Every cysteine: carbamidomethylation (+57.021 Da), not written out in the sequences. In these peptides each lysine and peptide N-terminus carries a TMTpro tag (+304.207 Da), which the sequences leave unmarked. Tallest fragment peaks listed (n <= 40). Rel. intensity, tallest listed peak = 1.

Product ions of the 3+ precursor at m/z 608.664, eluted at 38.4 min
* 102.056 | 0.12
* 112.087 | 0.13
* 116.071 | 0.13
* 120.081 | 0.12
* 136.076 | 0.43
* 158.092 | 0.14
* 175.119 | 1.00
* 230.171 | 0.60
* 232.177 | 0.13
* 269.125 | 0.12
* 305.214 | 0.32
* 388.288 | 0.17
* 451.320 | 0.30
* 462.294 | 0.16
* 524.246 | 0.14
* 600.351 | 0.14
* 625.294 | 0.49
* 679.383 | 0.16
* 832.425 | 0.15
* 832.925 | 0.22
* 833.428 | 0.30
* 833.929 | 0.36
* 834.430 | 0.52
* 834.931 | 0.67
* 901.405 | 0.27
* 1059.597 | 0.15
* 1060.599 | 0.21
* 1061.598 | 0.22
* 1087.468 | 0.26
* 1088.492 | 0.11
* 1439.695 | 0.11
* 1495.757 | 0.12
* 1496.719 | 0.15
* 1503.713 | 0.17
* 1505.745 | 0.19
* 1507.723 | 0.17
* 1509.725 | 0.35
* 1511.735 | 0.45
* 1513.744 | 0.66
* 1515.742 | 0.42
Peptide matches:
- KGEFETGYER [0.99]
Modifications: only the fixed ones
Calculated monoisotopic mass: 1822.9711 Da
Backbone bonds with an ion: 6 of 9
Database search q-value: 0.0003
Fragment annotation: 102.056 is immonium E; 112.087 is immonium R-17; 120.081 is immonium F; 136.076 is immonium Y; 158.092 is y1-17; 175.119 is y1; 305.214 is tag ion; 462.294 is b3^2; 524.246 is y4; 600.351 is b5^2; 625.294 is y5; 679.383 is b7^2; 901.405 is y7; 1087.468 is y9

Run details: Sample source (organism): Arabidopsis thaliana. The study asks how autophagy contributes to acquired thermotolerance in Arabidopsis lacking the HSP70 co-chaperone FES1a. atg7 and atg7 fes1a seedlings were heat-acclimated, exposed to lethal heat stress and allowed to recover for 24 h, with unstressed seedlings as controls, in three biological replicates. Proteomes were compared by TMT quantitative proteomics. Experimental condition: material: seedlings; medium: MS solid medium. The digest was prepared with trypsin. Spectra from Q Exactive HF, fragmentation method HCD.